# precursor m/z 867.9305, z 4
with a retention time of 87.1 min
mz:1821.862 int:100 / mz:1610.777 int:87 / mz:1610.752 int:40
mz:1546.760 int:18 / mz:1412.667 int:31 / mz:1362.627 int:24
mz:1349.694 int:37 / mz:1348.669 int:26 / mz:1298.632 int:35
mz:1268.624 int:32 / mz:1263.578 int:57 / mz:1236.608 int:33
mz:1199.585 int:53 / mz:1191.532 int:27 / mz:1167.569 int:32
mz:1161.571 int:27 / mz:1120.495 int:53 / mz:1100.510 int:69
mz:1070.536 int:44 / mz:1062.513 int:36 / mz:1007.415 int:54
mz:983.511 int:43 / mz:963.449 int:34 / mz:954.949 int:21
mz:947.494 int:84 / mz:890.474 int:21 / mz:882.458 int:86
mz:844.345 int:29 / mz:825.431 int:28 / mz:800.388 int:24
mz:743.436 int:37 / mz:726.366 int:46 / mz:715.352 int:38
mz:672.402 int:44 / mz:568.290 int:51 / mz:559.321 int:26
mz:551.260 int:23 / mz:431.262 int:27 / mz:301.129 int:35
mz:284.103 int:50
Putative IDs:
1. WNPAVFAEQGYVVVSPNPTGSTGYGM(ox)ALQNGIK: near certain
Mods: oxidation on M26; Theoretical neutral mass: 3467.6820 Da; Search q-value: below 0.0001; Species: Sordaria macrospora; Residues whose order the peaks leave open: W1-N2, P3-V5, A7-G10, P16-N17, P18-T19, G20-S21, G23-Y24, N30-K33
Identified fragments: 431.262 = y4, 559.321 = y5, 672.402 = y6, 743.436 = y7, 890.474 = y8, 947.494 = y9, 1167.569 = y11, 1268.624 = y12, 1412.667 = y14, 1610.777 = y16, 1821.862 = y18, 954.949 = y19^2+, 301.129 = b2, 568.290 = b5, 715.352 = b6, 1100.510 = b10, 1263.578 = b11, 1362.627 = b12, 284.103 = b2-NH3, 551.260 = b5-NH3

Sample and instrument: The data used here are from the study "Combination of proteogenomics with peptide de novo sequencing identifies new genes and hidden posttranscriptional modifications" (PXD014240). The sample material stems from Sordaria macrospora. Conditions of this sample: strain: R19027 (wild type); genotype: wild type; genome: PRJNA391581; material: mycelium; time: 7 days; medium: BMM liquid medium; method: trypsin digestion, pH 8. Protein digestion was performed with trypsin.